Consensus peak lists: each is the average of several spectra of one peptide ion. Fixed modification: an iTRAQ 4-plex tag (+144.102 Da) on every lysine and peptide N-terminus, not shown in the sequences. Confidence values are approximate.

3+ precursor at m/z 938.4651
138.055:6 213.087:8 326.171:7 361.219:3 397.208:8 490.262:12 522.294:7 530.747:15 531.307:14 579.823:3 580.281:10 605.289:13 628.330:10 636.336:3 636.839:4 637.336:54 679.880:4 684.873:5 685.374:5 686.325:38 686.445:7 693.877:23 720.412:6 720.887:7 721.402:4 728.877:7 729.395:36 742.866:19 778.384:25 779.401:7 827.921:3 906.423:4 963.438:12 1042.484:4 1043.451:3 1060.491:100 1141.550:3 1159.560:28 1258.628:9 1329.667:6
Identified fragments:
ion	m/z
y10+	1060.491
b10-H3PO4++	637.336
b10++	686.325
b12-H3PO4++	729.395
b8+	1159.560
b12++	778.384
b11-H3PO4++	693.877
b11++	742.866
y10++	530.747
y5+	605.289
y4+	490.262
y9+	963.438
b8++	580.281
y12+	1258.628
internal-PD	213.087
internal-PDLA	397.208
b4-H3PO4+	686.445
internal-PDL	326.171
y13+	1329.667
y8+	906.423
y10-H2O+	1042.484
y3+	361.219
b9-H3PO4++	579.823
b8-H2O+	1141.550
b13++	827.921
Ranked matches: {"S[Phospho]KSISSSNPDLAVVPGSVDDEVSR": "25%", "SKSIS[Phospho]SSNPDLAVVPGSVDDEVSR": "20%", "SKSISS[Phospho]SNPDLAVVPGSVDDEVSR": "20%", "SKS[Phospho]ISSSNPDLAVVPGSVDDEVSR": "20%", "another sequence or form": "15%"}
The fragments leave the site open.

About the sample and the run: Source organism: Mus musculus. Which fragmentation method? HCD.